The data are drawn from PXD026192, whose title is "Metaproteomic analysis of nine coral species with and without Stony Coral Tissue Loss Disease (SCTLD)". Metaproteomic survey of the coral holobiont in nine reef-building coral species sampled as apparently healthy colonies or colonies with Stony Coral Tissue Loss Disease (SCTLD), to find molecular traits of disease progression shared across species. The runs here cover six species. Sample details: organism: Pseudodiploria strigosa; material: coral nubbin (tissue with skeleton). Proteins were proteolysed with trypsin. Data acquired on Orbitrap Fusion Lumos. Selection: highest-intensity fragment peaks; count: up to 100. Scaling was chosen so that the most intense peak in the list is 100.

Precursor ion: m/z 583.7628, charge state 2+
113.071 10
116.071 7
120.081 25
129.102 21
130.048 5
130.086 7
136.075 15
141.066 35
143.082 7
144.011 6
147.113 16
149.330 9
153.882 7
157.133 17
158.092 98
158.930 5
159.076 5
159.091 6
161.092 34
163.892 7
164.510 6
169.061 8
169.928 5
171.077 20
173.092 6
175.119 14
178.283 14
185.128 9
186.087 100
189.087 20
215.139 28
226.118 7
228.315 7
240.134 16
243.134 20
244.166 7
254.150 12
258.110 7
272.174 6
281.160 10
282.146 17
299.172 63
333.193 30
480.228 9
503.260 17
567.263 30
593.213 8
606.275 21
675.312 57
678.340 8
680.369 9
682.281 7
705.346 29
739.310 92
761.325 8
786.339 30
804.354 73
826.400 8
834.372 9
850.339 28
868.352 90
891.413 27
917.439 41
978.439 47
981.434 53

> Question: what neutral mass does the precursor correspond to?
1165.511 Da, found by subtracting 1.00728 from the m/z and multiplying the difference by 2.

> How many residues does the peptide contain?
Number of residues: 10.

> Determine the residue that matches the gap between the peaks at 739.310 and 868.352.
Spacing 129.042 -> glutamate (E), residue mass 129.043.

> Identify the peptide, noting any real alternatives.
NALEGDSM[Oxidation]WK - secure

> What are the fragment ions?
m/z 129.102: y1-H2O
m/z 130.086: y1-NH3
m/z 147.113: y1
m/z 157.133: internal AL-CO
m/z 158.092: a2
m/z 159.091: imm W
m/z 169.061: b2-NH3
m/z 185.128: internal AL
m/z 186.087: b2
m/z 215.139: internal LE-CO
m/z 243.134: internal LE
m/z 281.160: b3-H2O
m/z 282.146: b3-NH3
m/z 299.172: b3
m/z 333.193: y2
m/z 480.228: y3
m/z 503.260: y4-CH4SO
m/z 567.263: y4
m/z 675.312: y6-CH4SO
m/z 682.281: y5
m/z 739.310: y6
m/z 804.354: y7-CH4SO
m/z 850.339: y7-H2O
m/z 868.352: y7
m/z 917.439: y8-CH4SO
m/z 981.434: y8

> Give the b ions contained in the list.
b2 and b3.

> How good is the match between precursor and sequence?
Using the theoretical m/z of 583.7610, one obtains an error of +3.1 ppm.

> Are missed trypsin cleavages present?
Zero missed sites.